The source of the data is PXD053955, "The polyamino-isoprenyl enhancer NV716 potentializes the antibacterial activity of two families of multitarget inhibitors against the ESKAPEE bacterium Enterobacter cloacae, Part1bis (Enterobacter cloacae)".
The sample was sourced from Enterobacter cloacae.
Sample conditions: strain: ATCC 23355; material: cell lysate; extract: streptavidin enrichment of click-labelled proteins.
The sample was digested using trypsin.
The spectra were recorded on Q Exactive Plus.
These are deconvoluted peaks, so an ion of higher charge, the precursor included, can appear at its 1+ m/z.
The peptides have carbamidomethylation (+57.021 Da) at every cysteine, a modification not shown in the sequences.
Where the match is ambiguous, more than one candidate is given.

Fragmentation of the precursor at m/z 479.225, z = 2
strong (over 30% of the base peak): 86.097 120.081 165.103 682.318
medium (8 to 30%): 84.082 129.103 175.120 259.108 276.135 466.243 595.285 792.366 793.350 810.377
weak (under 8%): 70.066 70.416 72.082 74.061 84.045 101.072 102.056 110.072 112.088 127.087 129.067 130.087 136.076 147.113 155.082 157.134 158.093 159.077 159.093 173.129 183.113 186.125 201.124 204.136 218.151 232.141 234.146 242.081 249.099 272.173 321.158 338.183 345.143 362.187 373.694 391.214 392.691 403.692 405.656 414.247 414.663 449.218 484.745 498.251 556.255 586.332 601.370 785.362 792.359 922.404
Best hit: FQSEQYR 99%
Modified residues: none; Molecular formula: C42H60N12O14; Monoisotopic mass: 956.4352 Da; Share of listed intensity explained: 58%; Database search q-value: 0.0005; Precursor neutral mass: 956.435 Da; Residues the ladder does not order: none
Ion assignments: 84.045 E-H2O immonium | 101.072 Q immonium | 102.056 E immonium | 112.088 R-NH3 immonium | 120.081 F immonium | 136.076 Y immonium | 158.093 y1-NH3 | 175.120 y1 | 259.108 b2-NH3 | 276.135 b2 | 321.158 y2-NH3 | 338.183 y2 | 345.143 int. QSE | 449.218 y3-NH3 | 466.243 y3 | 595.285 y4 | 682.318 y5 | 792.366 y6-H2O | 793.350 y6-NH3 | 810.377 y6